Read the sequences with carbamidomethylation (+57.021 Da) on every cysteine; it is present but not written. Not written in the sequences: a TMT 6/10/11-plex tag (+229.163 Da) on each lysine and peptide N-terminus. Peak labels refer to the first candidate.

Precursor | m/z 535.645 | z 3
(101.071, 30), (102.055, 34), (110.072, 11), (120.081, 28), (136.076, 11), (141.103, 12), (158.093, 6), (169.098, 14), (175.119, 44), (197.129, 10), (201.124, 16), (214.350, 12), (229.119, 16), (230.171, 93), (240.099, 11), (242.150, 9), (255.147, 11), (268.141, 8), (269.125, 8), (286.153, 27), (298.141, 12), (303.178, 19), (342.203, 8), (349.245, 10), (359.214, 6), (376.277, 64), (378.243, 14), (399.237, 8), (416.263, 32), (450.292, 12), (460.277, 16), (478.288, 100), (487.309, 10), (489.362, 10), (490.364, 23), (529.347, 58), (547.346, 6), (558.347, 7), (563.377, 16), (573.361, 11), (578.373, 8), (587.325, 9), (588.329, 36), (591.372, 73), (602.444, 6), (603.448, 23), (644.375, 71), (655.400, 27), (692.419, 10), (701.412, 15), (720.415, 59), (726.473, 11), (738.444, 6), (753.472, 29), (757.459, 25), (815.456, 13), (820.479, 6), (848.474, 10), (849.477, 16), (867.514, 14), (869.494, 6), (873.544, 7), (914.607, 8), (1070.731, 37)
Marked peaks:
y1 175.119
y2 303.178
y3 416.263
y4 529.347
y5 644.375
y6 757.459
b2 478.288
b3 591.372
b4 720.415
b5 848.474
y1-NH3 158.093
y2-NH3 286.153
y3-NH3 399.237
y7-H2O 867.514
b2-H2O 460.277
b3-H2O 573.361
a1 349.245
a2 450.292
a3 563.377
a4 692.419
a5 820.479
internal-ID-CO 201.124
internal-ID 229.119
internal-QI 242.150
internal-IDL 342.203
imm Q 101.071
imm E 102.055
imm F 120.081
whole tag 230.171
Possible identities:
- FTIEQIDLLQR 0.99
Share of listed intensity explained: 62% | Protein: Homeobox-containing protein 1 (HMBOX1, Q6NT76) | Measured neutral mass: 1603.913 Da

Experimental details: The sample originates from Homo sapiens. The sample: strain: iPSC line with NKX2-1 GFP and SFTPC tdTomato reporters; material: iPSC-derived alveolar epithelial type 2 cells; genotype: doxycycline-inducible KRAS G12D in AAVS1; extract: whole proteome; tmt mix: doxycycline vs vehicle. The digest was prepared with trypsin. The instrument in this experiment was Q Exactive HF-X. Peaks come from MaxQuant's processed lists, in which most multiply charged fragments are given as 1+.